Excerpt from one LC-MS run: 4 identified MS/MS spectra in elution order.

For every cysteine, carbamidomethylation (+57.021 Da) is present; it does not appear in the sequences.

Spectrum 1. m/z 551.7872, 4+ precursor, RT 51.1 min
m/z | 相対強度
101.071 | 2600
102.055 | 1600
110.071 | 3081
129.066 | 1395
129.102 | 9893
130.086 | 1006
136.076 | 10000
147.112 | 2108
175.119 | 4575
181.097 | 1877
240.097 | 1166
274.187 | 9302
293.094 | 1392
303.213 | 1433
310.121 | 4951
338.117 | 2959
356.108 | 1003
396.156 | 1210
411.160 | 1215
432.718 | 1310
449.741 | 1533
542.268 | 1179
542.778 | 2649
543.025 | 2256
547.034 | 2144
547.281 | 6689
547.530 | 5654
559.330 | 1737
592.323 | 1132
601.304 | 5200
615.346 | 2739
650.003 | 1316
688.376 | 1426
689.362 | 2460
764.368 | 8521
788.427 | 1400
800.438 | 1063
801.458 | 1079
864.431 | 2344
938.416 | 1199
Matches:
1. QQGDHSLKEHELLEQQKR selected as M+1, probability 90%
Modifications: none | Calculated monoisotopic mass: 2202.1141 Da | Taxon: Homo sapiens
Fragment matches: a1+ = 101.071; immonium E = 102.055; immonium H = 110.071; y1+ = 175.119; b2-NH3+ = 240.097; y2+ = 303.213; b4-H2O+ = 411.160; parent-H2O++++ = 547.034; parent-NH3++++ = 547.281; parent-NH3++++ isotope = 547.530; y4+ = 559.330; y14+++ = 592.323; y5+ = 688.376; y6+ = 801.458

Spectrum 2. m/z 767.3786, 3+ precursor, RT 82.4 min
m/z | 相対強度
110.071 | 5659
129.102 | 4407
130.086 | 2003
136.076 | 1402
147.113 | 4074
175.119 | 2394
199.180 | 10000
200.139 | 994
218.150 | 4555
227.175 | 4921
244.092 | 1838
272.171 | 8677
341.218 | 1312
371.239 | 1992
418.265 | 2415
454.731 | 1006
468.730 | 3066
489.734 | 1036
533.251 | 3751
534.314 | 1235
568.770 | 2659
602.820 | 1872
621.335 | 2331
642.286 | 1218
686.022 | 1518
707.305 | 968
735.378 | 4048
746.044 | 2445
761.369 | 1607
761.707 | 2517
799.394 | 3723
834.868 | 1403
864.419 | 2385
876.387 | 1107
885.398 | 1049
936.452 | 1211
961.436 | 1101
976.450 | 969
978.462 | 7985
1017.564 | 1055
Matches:
1. EDDRVAIHEAM[+15.9949]EQQTISIAK, probability 99%
Modifications: oxidation on M11 | Calculated monoisotopic mass: 2299.1114 Da | Error: +1.1 ppm | Taxon: Homo sapiens
Fragment matches: immonium H = 110.071; y1-H2O+ = 129.102; y1-NH3+ = 130.086; y1+ = 147.113; y2-H2O+ = 200.139; y2+ = 218.150; y4+ = 418.265; b8++ = 468.730; b9++ = 533.251; b10++ = 568.770; b11++ = 642.286; y18+++ = 686.022; parent-CH4SO+++ = 746.044; parent-H2O+++ = 761.369; parent-NH3+++ = 761.707; b7+ = 799.394; b14++ = 834.868; b15-H2O++ = 876.387; b15++ = 885.398; b8+ = 936.452; b17-H2O++ = 976.450; y9+ = 1017.564

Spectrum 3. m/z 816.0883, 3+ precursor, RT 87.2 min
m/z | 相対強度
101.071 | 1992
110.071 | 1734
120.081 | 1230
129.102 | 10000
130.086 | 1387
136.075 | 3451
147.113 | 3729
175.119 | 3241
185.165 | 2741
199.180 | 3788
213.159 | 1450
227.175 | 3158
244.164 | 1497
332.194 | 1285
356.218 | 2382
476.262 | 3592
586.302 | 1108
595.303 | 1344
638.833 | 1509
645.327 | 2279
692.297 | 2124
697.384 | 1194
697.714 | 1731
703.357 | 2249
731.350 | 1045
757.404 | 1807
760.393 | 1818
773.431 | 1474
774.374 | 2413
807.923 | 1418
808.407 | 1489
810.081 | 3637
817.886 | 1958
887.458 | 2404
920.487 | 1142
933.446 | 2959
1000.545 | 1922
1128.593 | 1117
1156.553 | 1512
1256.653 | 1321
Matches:
1. QRYEDQLKQQQLLNEENLR selected as M+1, probability 90%
Modifications: none | Calculated monoisotopic mass: 2444.2408 Da
Fragment matches: a1+ = 101.071; immonium Y = 136.075; y1+ = 175.119; b9-H2O++ = 586.302; b9++ = 595.303; b5+ = 692.297; y6+ = 774.374; parent-NH3+++ = 810.081; y7+ = 887.458; b7+ = 933.446; y8+ = 1000.545; y9+ = 1128.593; y10+ = 1256.653

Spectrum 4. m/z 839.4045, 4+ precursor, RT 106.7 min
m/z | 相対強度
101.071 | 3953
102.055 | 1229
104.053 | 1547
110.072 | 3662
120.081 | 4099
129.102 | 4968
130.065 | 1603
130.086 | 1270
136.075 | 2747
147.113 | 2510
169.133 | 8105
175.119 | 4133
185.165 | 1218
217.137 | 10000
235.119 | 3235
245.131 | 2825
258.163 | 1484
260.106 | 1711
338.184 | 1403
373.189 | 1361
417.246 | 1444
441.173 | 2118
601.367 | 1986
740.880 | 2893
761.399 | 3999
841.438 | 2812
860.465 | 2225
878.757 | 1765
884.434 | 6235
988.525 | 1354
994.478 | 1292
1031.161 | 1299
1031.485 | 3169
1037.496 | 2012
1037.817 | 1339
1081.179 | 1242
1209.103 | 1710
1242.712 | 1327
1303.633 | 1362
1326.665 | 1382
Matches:
1. IMQNTDPHSQEYVEHLKDEAQVCAIIER selected as M+1, probability 90%
Modifications: only the fixed ones | Calculated monoisotopic mass: 3352.5816 Da
Fragment matches: immonium Q = 101.071; immonium E = 102.055; immonium M = 104.053; immonium H = 110.072; immonium Y = 136.075; y1+ = 175.119; a2+ = 217.137; int. PH = 235.119; b2+ = 245.131; int. MQ = 260.106; b3+ = 373.189; y3+ = 417.246; y5+ = 601.367; y6+ = 761.399; y14++ = 841.438; y7+ = 860.465; y22+++ = 884.434; y8+ = 988.525; y25+++ = 994.478; y11+ = 1303.633

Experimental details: This sample is of Homo sapiens origin. Experimental condition: strain: primary erythroid progenitor (CFU-E) cells; material: whole cell lysate; clinical group: healthy donor; treatment: unstimulated, growth factor deprived; method: label-free LC-MS/MS, Q Exactive. The digest was prepared with trypsin. Acquired with HCD fragmentation.